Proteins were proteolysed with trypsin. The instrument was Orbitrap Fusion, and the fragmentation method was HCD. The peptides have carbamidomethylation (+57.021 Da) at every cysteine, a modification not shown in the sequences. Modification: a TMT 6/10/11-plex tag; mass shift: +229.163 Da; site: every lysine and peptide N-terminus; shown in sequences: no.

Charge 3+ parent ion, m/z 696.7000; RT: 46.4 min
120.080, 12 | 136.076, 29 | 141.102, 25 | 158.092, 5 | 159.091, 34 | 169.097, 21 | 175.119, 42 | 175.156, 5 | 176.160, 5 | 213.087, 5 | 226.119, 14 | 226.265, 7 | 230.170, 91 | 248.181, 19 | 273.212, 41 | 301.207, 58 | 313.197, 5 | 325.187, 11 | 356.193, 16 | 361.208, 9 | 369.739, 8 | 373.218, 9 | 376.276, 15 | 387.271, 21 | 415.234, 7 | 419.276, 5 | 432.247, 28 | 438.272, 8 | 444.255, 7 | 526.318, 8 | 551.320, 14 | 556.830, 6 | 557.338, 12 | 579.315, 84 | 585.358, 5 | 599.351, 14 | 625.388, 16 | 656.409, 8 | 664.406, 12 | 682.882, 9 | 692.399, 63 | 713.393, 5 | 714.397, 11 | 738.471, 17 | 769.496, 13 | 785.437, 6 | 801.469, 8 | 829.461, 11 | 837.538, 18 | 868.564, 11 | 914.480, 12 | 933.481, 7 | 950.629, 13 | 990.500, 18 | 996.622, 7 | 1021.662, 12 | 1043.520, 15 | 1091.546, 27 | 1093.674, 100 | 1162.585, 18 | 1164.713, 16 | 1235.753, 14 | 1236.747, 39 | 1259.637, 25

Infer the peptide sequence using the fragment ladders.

Neutral precursor mass: 2087.078 Da, from m/z 696.7000 at charge 3+.

From the C-terminus, the y series, with water plus one proton (19.018) as its origin:
y1 175.119: +156.101 = R
y3 387.271: +212.152 = maybe L/I + V; order not shown
y5 599.351: +212.080 = maybe D + P; order not shown
y6 713.393: +114.042 = N
y8 933.481: +220.088 = maybe G + Y; order not shown
y9 990.500: +57.019 = G
y10 1091.546: +101.046 = T
y11 1162.585: +71.039 = A
y12 1259.637: +97.052 = P
Mass difference, last y ion to MH+: 828.45 = a gap of unknown composition

b ladder, read from the N-terminal end, beginning with a proton (1.007):
b1 361.208: +360.201 = M with the terminal +229.16
b2 432.247: +71.039 = A
b3 579.315: +147.068 = F
b4 692.399: +113.084 = L/I
b5 829.461: +137.062 = H

Combined: MAFLHPATG[220.088]N[212.080][212.152]R. These steps give only the mass of each gap. I and L are not distinguished.

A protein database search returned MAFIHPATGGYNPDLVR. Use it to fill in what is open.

Gap 220.088 -> GY (220.085)
Gap 212.080 -> PD (212.080)
Gap 212.152 -> LV (212.152)
The whole peptide comes to 2087.083 Da, against 2087.078 measured.

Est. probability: 99%
Labelled peaks:
- 120.080: immonium F
- 136.076: immonium Y
- 158.092: y1-NH3
- 175.119: y1
- 230.170: whole tag
- 361.208: b1
- 387.271: y3
- 415.234: b5^2
- 432.247: b2
- 551.320: a3
- 579.315: b3
- 599.351: y5
- 664.406: a4
- 692.399: b4
- 713.393: y6
- 829.461: b5
- 933.481: y8
- 990.500: y9
- 1091.546: y10
- 1162.585: y11
- 1259.637: y12